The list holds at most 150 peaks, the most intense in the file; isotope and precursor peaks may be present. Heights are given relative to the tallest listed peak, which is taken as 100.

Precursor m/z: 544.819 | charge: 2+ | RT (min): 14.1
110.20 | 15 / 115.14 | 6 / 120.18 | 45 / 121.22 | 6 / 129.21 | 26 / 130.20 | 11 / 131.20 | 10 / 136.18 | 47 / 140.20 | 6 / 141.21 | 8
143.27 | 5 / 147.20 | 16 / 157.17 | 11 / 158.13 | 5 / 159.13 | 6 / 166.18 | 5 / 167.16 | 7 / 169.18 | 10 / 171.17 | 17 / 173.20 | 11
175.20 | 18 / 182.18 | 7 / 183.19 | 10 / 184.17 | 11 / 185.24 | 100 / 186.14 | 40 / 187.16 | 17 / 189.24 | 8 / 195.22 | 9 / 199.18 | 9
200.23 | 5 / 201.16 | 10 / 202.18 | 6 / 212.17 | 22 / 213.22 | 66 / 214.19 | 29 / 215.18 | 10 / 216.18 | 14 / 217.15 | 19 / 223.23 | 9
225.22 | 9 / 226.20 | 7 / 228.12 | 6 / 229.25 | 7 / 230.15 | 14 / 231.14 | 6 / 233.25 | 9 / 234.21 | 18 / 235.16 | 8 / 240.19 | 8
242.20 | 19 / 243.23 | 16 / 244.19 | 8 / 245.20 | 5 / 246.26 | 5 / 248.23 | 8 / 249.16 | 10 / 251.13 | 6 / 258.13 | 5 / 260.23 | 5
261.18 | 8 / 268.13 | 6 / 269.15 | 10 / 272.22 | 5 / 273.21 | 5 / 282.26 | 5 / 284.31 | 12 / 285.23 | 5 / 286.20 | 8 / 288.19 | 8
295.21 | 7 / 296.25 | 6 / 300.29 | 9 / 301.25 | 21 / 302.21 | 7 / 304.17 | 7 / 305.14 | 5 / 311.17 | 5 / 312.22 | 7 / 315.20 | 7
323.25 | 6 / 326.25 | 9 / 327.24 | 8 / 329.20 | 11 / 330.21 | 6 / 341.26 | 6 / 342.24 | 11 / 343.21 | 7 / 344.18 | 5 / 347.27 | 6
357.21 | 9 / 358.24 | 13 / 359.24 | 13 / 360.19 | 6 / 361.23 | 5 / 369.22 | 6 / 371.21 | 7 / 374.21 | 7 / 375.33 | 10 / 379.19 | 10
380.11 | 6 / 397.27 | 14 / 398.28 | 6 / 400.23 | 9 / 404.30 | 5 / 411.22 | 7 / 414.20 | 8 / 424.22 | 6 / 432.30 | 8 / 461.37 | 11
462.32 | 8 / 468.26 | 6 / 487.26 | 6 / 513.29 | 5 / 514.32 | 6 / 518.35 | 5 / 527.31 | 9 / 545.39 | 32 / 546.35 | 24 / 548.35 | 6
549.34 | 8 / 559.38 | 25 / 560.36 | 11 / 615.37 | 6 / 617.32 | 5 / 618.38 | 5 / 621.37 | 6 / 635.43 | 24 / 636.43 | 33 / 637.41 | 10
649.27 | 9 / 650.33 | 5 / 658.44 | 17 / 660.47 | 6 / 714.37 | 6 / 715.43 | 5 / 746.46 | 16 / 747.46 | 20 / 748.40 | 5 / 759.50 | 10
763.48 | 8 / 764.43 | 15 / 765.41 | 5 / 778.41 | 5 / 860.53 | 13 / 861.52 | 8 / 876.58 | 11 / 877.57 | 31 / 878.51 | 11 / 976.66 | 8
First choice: IVIQSSGGLSK
Probability: 99%
Alternatives: -
Modifications: none
Chemical formula: C47H85N13O16
Intensity explained: 20%
Bond coverage: 9 of 10
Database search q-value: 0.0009
Precursor neutral mass: 1087.623 Da
Residues whose order the peaks leave open: I1-V2
Fragment assignments: y1-H2O at 129.21, y1 at 147.20, a2 at 185.24, b2-H2O at 195.22, b2 at 213.22, y2-H2O at 216.18, y2-NH3 at 217.15, y2 at 234.21, b3 at 326.25, y3 at 347.27, y4 at 404.30, y5 at 461.37, y6 at 548.35, y7-NH3 at 618.38, y7 at 635.43, y8 at 763.48, y9 at 876.58

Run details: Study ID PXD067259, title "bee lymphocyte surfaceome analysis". The material is from Apis mellifera. Experimental condition: material: hemocytes; extract: cell-surface tryptic shaving peptides. Proteins were proteolysed with trypsin. How were the spectra acquired? On Orbitrap Exploris 240, using HCD. Expect fragment mass errors of up to 0.5 m/z.